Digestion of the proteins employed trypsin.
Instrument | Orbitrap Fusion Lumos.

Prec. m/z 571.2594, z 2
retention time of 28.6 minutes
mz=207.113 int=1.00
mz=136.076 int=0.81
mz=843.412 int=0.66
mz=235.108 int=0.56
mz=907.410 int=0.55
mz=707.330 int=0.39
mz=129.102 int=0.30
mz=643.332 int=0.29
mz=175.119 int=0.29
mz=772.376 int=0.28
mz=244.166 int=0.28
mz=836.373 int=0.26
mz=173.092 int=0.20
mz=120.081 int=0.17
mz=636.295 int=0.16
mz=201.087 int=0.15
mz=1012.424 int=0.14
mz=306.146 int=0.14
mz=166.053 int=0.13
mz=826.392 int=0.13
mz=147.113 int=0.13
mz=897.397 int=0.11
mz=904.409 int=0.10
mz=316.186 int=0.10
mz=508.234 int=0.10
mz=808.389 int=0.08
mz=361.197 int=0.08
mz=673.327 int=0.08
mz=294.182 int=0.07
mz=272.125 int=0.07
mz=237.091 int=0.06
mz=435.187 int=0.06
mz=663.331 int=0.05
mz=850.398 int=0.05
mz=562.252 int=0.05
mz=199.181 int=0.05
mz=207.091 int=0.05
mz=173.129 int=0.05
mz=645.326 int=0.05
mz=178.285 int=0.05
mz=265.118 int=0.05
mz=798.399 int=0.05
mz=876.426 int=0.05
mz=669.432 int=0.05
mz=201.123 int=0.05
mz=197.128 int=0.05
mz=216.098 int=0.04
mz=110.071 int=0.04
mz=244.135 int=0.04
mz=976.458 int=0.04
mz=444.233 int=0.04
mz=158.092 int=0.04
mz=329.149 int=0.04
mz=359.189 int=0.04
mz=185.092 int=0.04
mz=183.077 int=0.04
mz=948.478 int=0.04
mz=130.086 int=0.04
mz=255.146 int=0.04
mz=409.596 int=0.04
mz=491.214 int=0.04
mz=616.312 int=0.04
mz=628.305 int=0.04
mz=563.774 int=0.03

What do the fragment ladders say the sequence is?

The neutral mass calculated from the precursor m/z 571.2594 and charge 2+ is 1140.504 Da.

The y-ion series, read from the C-terminus, with a start of 19.018 (water plus a proton):
y1 175.119: +156.101 = R
y2 361.197: +186.078 = W
y3 508.234: +147.037 = M(+15.99)
y4 636.295: +128.061 = Q
y5 707.330: +71.035 = A
y6 836.373: +129.043 = E
y7 907.410: +71.037 = A
MH+ - last y ion: 234.10 = a gap that could be A + Y, or F + S, or H + P

Reading the b ions from the N-terminus, with a proton (1.007) as the start:
b2 235.108: +234.101 = a gap that could be A + Y, or F + S, or H + P
b3 306.146: +71.038 = A
b4 435.187: +129.041 = E

The steps fix [234.101 Da]AEAQM(ox)WR, where a mass stands for residues that they leave open.

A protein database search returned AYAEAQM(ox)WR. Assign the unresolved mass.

- AY: calculated 234.100, observed 234.101
The whole peptide comes to 1140.502 Da, against 1140.504 measured.

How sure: 99%
Peak annotations:
Y immonium	136.08
y1-NH3	158.09
int. AE-CO	173.09
y1	175.12
int. AE-H2O	183.08
int. AE	201.09
a2	207.11
b2	235.11
int. AEA	272.13
b3	306.15
y2	361.20
b4	435.19
y3-CH4SO	444.23
y3	508.23
precursor-H2O++	562.25
y4	636.30
y5-CH4SO	643.33
y5	707.33
y6-CH4SO	772.38
y6	836.37
y7-CH4SO	843.41
y7	907.41